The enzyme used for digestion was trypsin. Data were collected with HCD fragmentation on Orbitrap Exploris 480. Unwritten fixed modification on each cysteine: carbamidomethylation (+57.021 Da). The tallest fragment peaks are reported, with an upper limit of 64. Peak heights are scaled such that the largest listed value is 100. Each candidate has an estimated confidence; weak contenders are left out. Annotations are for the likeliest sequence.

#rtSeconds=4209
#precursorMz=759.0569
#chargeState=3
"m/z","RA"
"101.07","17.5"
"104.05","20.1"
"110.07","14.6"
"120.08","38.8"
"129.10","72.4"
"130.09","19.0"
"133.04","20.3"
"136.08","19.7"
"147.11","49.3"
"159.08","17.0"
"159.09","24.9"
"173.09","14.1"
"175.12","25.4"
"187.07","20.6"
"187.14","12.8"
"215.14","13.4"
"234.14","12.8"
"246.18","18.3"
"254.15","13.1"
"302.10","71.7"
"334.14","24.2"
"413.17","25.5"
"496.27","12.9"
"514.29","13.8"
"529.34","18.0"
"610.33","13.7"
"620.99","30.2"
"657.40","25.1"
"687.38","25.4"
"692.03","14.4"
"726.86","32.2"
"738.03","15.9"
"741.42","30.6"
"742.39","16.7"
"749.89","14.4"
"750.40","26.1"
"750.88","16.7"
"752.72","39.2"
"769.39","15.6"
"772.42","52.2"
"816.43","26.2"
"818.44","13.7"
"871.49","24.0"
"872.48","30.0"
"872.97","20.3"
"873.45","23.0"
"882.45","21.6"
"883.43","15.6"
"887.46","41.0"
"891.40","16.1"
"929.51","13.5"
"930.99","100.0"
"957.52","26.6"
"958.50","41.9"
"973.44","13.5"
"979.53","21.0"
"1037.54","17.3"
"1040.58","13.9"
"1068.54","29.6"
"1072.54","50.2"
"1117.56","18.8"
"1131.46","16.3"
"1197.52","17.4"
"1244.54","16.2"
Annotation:
y1 +K	147.11
y7	769.39
y9 +PI	979.53
y14^2	818.44
y15^2 +Q	882.45
y16^2 +P	930.99
b2 +GE	187.07
b3 +D	302.10
y1-H2O	129.10
y1-NH3	130.09
y15-H2O^2	873.45
a2	159.08
imm. Q	101.07
imm. H	110.07
imm. Y	136.08
Proposed sequence: GEDLPQYIKDHPIYYAGPAK
Conf.: strong
Modified residues: none
Molecular formula: C106H155N25O31
Precursor error: +7.4 ppm
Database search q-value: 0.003
Likely co-fragmented peptide: GEFLNAAEGNEVLR/2 at m/z 759.88, with y1 175.12, b3 334.14, y6 687.38, y7 816.43, y8 887.46, y9 958.50, y10 1072.54